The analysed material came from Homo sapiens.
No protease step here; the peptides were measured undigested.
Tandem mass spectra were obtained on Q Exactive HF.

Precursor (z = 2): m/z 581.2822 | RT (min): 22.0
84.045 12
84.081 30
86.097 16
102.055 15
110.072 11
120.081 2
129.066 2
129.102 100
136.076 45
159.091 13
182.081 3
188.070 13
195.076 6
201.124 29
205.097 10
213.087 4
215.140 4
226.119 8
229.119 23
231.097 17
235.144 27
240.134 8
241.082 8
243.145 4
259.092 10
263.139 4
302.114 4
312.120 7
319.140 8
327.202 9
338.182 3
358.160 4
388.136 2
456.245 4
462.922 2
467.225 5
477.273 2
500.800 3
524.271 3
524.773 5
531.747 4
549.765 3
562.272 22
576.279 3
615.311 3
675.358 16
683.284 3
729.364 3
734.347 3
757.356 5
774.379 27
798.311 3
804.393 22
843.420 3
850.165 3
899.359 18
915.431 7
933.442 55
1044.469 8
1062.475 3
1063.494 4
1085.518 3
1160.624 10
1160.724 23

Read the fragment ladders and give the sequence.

Precursor neutral mass is 1160.550 Da (m/z 581.2822, charge state 2+).

We read the y series from the C-terminus, starting from water plus a proton (19.018):
y1 182.081: +163.063 = Y
y2 319.140: +137.059 = H
y4 562.272: +243.132 = a gap that fits D + K, or R + S (order open)
y5 675.358: +113.086 = L/I
y6 804.393: +129.035 = E
y7 933.442: +129.049 = E
y8 1062.475: +129.033 = E
The whole peptide (MH+) lies 99.08 above the last y ion, matching V

b ladder, starting at 1.007 for a proton, read from the N-terminus:
b2 229.119: +228.112 = a gap that fits D + L/I, or E + V, or M + P (order open)
b3 358.160: +129.041 = E
b? 843.420: +485.260 = a gap that this step does not resolve
From the last b ion up to MH+ less water: 300.13 = a gap that fits H + Y, or N + W (order open)

Putting the steps together: VEEEL<243.132>HY. This is not a full sequence. Read L as L or I.

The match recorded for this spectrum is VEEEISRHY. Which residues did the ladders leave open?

Gap 243.132 -> SR (243.133)
The whole peptide comes to 1160.546 Da, against 1160.550 measured.

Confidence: 99%
Labelled peaks:
- 84.045: immonium E-H2O
- 86.097: immonium L/I
- 102.055: immonium E
- 110.072: immonium H
- 136.076: immonium Y
- 182.081: y1
- 201.124: a2
- 229.119: b2
- 319.140: y2
- 338.182: y5^2
- 358.160: b3
- 388.136: EEE internal
- 467.225: y7^2
- 531.747: y8^2
- 562.272: y4
- 675.358: y5
- 804.393: y6
- 843.420: b7
- 915.431: y7-H2O
- 933.442: y7
- 1044.469: y8-H2O
- 1062.475: y8